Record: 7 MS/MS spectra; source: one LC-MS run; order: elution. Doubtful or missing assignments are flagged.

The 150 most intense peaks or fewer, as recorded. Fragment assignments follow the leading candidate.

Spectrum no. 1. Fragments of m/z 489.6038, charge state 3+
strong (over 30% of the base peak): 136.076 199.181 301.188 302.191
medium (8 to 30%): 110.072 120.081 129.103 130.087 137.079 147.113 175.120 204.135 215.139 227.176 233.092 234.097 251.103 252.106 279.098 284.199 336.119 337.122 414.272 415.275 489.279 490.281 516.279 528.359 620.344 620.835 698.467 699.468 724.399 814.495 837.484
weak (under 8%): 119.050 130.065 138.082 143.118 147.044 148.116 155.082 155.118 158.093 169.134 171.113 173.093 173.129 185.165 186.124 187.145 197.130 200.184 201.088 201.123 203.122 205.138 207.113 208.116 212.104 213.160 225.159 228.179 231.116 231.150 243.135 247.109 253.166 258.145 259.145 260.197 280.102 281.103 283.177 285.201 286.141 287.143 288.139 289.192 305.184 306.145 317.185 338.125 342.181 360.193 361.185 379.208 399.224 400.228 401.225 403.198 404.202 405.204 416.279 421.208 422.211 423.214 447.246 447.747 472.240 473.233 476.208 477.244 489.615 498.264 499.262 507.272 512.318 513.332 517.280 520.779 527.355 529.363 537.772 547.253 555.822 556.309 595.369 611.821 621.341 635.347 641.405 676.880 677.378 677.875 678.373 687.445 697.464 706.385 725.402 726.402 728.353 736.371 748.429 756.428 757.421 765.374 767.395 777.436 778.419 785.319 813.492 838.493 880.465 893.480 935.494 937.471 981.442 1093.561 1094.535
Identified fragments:
110.072	imm. H
120.081	imm. F
129.103	y(1)-H2O+
130.087	y(1)-NH3+
147.113	y(1)+
148.116	y(1)+ 13C
199.181	a(2)+
200.184	a(2)+ 13C
227.176	b(2)+
228.179	b(2)+ 13C
260.197	y(2)+
447.246	y(8)++
447.747	y(8)++ 13C
513.332	y(5)+
520.779	y(9)++
556.309	y(10)++
611.821	y(11)-H2O++
641.405	y(6)+
756.428	y(7)+
893.480	y(8)+
Possible identities:
1) LLEAFHN(deam)QGPVIK, probability 0.85
PTMs: deamidation on N7; Backbone bonds with an ion: 9 of 12; Neutral mass: 1465.790 Da

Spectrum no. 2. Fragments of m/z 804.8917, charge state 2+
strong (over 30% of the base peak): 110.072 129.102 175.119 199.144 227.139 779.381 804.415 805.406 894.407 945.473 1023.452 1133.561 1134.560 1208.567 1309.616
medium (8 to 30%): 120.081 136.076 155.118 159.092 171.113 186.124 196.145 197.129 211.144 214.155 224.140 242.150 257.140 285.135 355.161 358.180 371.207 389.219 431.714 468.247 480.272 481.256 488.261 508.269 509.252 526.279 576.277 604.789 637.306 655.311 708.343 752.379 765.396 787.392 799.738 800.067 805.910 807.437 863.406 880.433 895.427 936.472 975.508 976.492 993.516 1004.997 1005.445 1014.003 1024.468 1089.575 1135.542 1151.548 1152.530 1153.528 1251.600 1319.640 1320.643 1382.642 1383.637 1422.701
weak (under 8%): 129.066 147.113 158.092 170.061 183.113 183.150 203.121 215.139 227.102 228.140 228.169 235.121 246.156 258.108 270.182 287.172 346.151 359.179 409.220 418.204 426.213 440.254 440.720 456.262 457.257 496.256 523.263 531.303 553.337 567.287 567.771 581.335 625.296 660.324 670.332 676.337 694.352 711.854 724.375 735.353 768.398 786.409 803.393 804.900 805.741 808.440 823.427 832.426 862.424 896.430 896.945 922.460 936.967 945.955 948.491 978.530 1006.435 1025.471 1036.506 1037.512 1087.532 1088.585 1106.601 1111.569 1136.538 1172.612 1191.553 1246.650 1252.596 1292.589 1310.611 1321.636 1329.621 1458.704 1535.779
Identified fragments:
136.076	imm. Y
158.092	y(1)-NH3+
175.119	y(1)+
199.144	a(2)+
227.139	b(2)+
358.180	b(3)+
409.220	y(3)+
496.256	y(4)+
625.296	y(5)+
895.427	y(8)+
896.430	y(8)+ 13C
1024.468	y(9)+
1025.471	y(9)+ 13C
1152.530	y(10)+
1153.528	y(10)+ 13C
1251.600	y(11)+
1252.596	y(11)+ 13C
1382.642	y(12)+
1383.637	y(12)+ 13C
Possible identities:
1) (+26)-TVMVQEGNVESAYR, probability 0.85
PTMs: an acetaldehyde adduct on the N-terminus; Backbone bonds with an ion: 9 of 13; Neutral mass: 1607.769 Da

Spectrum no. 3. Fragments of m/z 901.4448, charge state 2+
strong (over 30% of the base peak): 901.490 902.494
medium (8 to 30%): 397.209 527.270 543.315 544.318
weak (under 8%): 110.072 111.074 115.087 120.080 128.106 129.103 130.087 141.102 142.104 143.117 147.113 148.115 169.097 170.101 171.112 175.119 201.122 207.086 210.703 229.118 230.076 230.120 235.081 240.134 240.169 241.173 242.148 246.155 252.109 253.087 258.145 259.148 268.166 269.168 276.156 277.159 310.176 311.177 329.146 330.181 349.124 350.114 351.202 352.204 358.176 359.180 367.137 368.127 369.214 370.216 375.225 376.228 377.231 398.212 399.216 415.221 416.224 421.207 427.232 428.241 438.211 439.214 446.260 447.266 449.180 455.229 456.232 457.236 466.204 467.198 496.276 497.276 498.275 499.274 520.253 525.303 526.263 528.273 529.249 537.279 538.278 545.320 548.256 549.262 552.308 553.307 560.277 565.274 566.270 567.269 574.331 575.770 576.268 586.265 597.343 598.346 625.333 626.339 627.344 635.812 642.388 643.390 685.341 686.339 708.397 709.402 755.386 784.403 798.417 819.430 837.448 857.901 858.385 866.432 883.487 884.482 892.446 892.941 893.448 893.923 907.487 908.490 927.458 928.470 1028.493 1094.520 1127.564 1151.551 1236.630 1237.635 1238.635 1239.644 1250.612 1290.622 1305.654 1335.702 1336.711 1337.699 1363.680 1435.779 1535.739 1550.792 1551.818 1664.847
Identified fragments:
110.072	imm. H
111.074	imm. H 13C
129.103	y(1)-H2O+
130.087	y(1)-NH3+
147.113	y(1)+
148.115	y(1)+ 13C
235.081	b(2)-NH3+
252.109	b(2)+
310.176	y(2)+
311.177	y(2)+ 13C
349.124	b(3)-H2O+
350.114	b(3)-NH3+
367.137	b(3)+
421.207	y(3)-H2O+
438.211	a(4)+
439.214	y(3)+
449.180	b(4)-NH3+
466.204	b(4)+
520.253	y(9)++
537.279	a(5)+
548.256	b(5)-NH3+
549.262	b(5)-NH3+ 13C
552.308	y(4)+
553.307	y(4)+ 13C
565.274	b(5)+
576.268	b(11)++
708.397	y(6)+
709.402	y(6)+ 13C
819.430	y(7)-H2O+
837.448	y(7)+
892.446	prec-H2O++
892.941	prec-NH3++
893.448	prec-NH3++ 13C
1237.635	y(11)+
1238.635	y(11)+ 13C
1239.644	y(11)+ 13C2
1336.711	y(12)+
1363.680	b(13)+
1435.779	y(13)+
1550.792	y(14)+
1664.847	y(15)+
Possible identities:
1) HNDVVPTMAQ(deam)GVIEYK, probability 0.65
2) HNDVVPTMAQ(deam)GVLEYK, probability 0.10
3) HNDVVPTMAQGVLEYK isolated at M+1, probability 0.10
Neutral mass: 1800.875 Da

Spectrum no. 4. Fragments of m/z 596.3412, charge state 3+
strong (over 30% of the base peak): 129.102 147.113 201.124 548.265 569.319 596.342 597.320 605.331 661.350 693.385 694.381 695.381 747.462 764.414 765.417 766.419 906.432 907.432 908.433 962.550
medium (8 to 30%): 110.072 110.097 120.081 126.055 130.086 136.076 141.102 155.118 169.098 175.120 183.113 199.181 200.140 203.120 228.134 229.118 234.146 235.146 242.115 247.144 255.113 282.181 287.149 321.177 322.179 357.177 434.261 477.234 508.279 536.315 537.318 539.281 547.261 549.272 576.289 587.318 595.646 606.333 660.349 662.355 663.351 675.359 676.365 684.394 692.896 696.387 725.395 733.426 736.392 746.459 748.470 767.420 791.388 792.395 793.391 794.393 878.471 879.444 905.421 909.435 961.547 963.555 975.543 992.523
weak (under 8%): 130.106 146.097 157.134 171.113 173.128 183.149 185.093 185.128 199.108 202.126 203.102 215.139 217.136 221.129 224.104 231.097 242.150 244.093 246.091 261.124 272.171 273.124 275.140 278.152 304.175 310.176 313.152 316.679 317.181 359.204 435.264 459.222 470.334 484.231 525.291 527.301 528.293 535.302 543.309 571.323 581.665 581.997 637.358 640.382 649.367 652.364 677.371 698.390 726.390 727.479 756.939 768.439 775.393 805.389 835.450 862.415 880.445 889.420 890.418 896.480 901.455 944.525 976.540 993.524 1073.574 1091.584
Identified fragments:
120.081	imm. F
129.102	y(1)-H2O+
130.086	y(1)-NH3+
130.106	y(1)-H2O+ 13C
136.076	imm. Y
147.113	y(1)+
247.144	a(2)+
275.140	b(2)+
310.176	y(2)+
508.279	y(4)+
543.309	y(9)-H2O++
571.323	b(5)+
587.318	y(5)-H2O+
596.342	prec+++
605.331	y(5)+
606.333	y(5)+ 13C
640.382	b(11)++
692.896	y(12)++
733.426	y(6)+
756.939	y(13)++
975.543	y(8)+
976.540	y(8)+ 13C
Possible identities:
1) (+26)-TFKPAIQELKPPTYK, probability 0.85
PTMs: an acetaldehyde adduct on the N-terminus; Backbone bonds with an ion: 9 of 14; Neutral mass: 1786.002 Da

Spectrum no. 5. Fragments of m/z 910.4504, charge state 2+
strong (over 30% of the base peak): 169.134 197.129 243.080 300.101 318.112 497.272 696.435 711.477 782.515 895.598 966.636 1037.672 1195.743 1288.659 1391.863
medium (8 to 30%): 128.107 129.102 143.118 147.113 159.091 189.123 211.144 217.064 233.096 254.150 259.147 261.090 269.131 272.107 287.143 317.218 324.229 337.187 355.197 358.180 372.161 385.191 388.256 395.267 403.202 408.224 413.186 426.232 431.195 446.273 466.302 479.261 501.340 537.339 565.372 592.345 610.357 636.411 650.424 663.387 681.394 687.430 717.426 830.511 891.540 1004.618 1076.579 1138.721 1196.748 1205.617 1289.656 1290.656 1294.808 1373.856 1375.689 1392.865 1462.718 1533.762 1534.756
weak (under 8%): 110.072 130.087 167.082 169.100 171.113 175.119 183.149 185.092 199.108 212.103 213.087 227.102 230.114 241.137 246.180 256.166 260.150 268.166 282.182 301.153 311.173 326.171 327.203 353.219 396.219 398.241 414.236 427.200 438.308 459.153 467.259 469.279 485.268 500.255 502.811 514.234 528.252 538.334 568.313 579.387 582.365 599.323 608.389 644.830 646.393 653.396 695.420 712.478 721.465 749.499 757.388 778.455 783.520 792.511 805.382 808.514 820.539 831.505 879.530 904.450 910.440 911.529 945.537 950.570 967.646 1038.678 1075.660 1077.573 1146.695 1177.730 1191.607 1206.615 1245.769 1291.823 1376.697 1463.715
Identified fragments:
175.119	y(1)+
259.147	a(2)+
260.150	a(2)+ 13C
269.131	b(2)-H2O+
287.143	b(2)+
358.180	b(3)+
427.200	b(4)-H2O+
446.273	y(4)+
514.234	b(5)-H2O+
644.830	y(12)++
646.393	y(6)+
717.426	y(7)+
830.511	y(8)+
945.537	y(9)+
1076.579	y(10)+
1077.573	y(10)+ 13C
1191.607	y(11)+
1288.659	y(12)+
1289.656	y(12)+ 13C
1290.656	y(12)+ 13C2
1375.689	y(13)+
1376.697	y(13)+ 13C
1462.718	y(14)+
1463.715	y(14)+ 13C
1533.762	y(15)+
1534.756	y(15)+ 13C
Possible identities:
1) (+26)-IM(ox)ASSPDMDLATVSALR, probability 0.40
Neutral mass: 1818.886 Da

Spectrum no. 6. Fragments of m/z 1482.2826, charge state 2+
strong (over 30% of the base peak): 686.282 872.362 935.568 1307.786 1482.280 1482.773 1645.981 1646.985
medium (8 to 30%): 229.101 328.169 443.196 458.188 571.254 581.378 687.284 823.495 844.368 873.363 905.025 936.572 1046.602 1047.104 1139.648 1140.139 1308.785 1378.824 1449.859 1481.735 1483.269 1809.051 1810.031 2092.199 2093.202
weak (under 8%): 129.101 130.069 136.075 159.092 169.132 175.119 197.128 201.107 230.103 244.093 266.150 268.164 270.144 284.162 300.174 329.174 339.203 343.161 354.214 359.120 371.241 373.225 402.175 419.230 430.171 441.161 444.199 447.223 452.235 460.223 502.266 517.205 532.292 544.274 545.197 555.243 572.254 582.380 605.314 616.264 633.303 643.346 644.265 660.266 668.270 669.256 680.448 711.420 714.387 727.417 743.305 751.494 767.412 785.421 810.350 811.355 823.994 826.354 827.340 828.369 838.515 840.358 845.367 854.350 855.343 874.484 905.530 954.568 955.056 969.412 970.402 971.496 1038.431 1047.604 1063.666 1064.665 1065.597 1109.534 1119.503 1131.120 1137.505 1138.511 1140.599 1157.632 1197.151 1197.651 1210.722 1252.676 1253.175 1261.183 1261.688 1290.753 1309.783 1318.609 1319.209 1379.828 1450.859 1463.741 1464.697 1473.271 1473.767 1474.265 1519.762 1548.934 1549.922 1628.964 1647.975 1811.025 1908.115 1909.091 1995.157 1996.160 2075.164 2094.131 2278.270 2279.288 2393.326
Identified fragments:
130.069	a(1)+
136.075	imm. Y
159.092	imm. W
169.132	internal PV-CO
175.119	y(1)+
197.128	internal PV
201.107	a(2)+
229.101	b(2)+
230.103	b(2)+ 13C
244.093	internal DQ
266.150	internal PSV-H2O
268.164	internal PVA
284.162	internal PSV
300.174	a(3)+
328.169	b(3)+
329.174	b(3)+ 13C
339.203	internal PVAA
343.161	internal VDQ
354.214	y(3)-NH3+
359.120	internal DQD
371.241	y(3)+
373.225	internal PFK
430.171	internal QDW
443.196	b(4)+
444.199	b(4)+ 13C
447.223	internal PSVY
458.188	internal VDQD
544.274	internal PSVYP
545.197	internal DQDW
571.254	b(5)+
572.254	b(5)+ 13C
581.378	y(5)+
582.380	y(5)+ 13C
643.346	internal PSVYPV
668.270	b(6)-H2O+
669.256	b(6)-NH3+
680.448	y(6)+
686.282	b(6)+
687.284	b(6)+ 13C
823.495	y(16)++
823.994	y(16)++ 13C
838.515	y(8)+
844.368	a(7)+
845.367	a(7)+ 13C
854.350	b(7)-H2O+
855.343	b(7)-NH3+
872.362	b(7)+
873.363	b(7)+ 13C
905.025	y(17)++
905.530	y(17)++ 13C
935.568	y(9)+
936.572	y(9)+ 13C
954.568	y(18)++
969.412	b(8)+
1038.431	b(9)-H2O+
1046.602	y(20)++
1047.104	y(20)++ 13C
1047.604	y(20)++ 13C2
1063.666	y(10)+
1064.665	y(10)+ 13C
1131.120	y(21)-NH3++
1137.505	b(10)-H2O+
1138.511	b(10)-H2O+ 13C
1139.648	y(21)++
1197.151	y(22)++
1197.651	y(22)++ 13C
1210.722	y(11)+
1252.676	y(23)-NH3++
1253.175	y(23)-NH3++ 13C
1261.183	y(23)++
1261.688	y(23)++ 13C
1290.753	y(12)-NH3+
1307.786	y(12)+
1308.785	y(12)+ 13C
1309.783	y(12)+ 13C2
1378.824	y(13)+
1379.828	y(13)+ 13C
1449.859	y(14)+
1450.859	y(14)+ 13C
1473.271	prec-H2O++
1473.767	prec-H2O++ 13C
1474.265	prec-H2O++ 13C2
1482.280	prec++
1482.773	prec++ 13C
1483.269	prec++ 13C2
1548.934	y(15)+
1628.964	y(16)-NH3+
1645.981	y(16)+
1646.985	y(16)+ 13C
1647.975	y(16)+ 13C2
1809.051	y(17)+
1908.115	y(18)+
1995.157	y(19)+
1996.160	y(19)+ 13C
2075.164	y(20)-NH3+
2092.199	y(20)+
2093.202	y(20)+ 13C
2278.270	y(21)+
2279.288	y(21)+ 13C
Possible identities:
1) (+26)-MAVDQDWPSVYPVAAPFKPSAVPLPVR, probability 0.90
PTMs: an acetaldehyde adduct on the N-terminus; Backbone bonds with an ion: 22 of 26; Neutral mass: 2962.551 Da

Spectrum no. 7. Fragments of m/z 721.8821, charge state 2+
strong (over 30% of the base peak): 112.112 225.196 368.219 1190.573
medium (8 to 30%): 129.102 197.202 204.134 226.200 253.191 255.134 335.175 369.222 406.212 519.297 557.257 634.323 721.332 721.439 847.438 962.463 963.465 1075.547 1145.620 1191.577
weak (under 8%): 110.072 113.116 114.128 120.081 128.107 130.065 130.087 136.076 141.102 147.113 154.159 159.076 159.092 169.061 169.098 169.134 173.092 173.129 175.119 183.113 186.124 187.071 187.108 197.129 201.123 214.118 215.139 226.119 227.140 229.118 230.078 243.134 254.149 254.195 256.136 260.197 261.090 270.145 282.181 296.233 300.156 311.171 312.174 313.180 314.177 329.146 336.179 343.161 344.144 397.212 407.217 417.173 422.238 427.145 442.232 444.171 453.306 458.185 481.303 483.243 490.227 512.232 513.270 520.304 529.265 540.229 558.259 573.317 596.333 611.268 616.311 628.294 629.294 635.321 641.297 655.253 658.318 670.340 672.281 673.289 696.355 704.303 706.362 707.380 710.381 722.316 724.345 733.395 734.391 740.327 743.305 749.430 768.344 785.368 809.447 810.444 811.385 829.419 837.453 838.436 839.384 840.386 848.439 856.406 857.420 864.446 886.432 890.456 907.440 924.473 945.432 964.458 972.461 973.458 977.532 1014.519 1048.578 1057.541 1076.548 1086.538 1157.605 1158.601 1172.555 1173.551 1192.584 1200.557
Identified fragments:
112.112	a(1)+
113.116	a(1)+ 13C
129.102	y(1)-H2O+
130.087	y(1)-NH3+
147.113	y(1)+
186.124	y(2)-H2O+
187.108	y(2)-NH3+
201.123	internal LD-CO
204.134	y(2)+
214.118	internal NV
225.196	a(2)+
226.200	a(2)+ 13C
229.118	internal LD
230.078	internal DN
253.191	b(2)+
254.195	b(2)+ 13C
300.156	internal DLA
329.146	internal DNV
335.175	y(3)+
336.179	y(3)+ 13C
343.161	internal IDN
344.144	internal DID
368.219	b(3)+
369.222	b(3)+ 13C
406.212	y(4)+
407.217	y(4)+ 13C
442.232	internal IDNV
444.171	internal DNVD
453.306	a(4)+
481.303	b(4)+
519.297	y(5)+
520.304	y(5)+ 13C
596.333	b(5)+
616.311	y(6)-H2O+
634.323	y(6)+
635.321	y(6)+ 13C
733.395	y(7)+
809.447	b(7)+
810.444	b(7)+ 13C
829.419	y(8)-H2O+
847.438	y(8)+
848.439	y(8)+ 13C
907.440	b(8)-NH3+
924.473	b(8)+
945.432	y(9)-NH3+
962.463	y(9)+
963.465	y(9)+ 13C
1057.541	y(10)-H2O+
1075.547	y(10)+
1076.548	y(10)+ 13C
1172.555	y(11)-H2O+
1173.551	y(11)-NH3+
1190.573	y(11)+
1191.577	y(11)+ 13C
1192.584	y(11)+ 13C2
Possible identities:
1) (+26)-ILDIDNVDLAMGK, probability 0.80
Neutral mass: 1441.750 Da

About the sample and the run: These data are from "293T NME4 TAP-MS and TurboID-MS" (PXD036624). Sample species: Homo sapiens. Conditions of this sample: strain: HEK293T; material: cells; treatment: bait: NME4. The enzyme used for digestion was trypsin. Acquired on Q Exactive HF with HCD.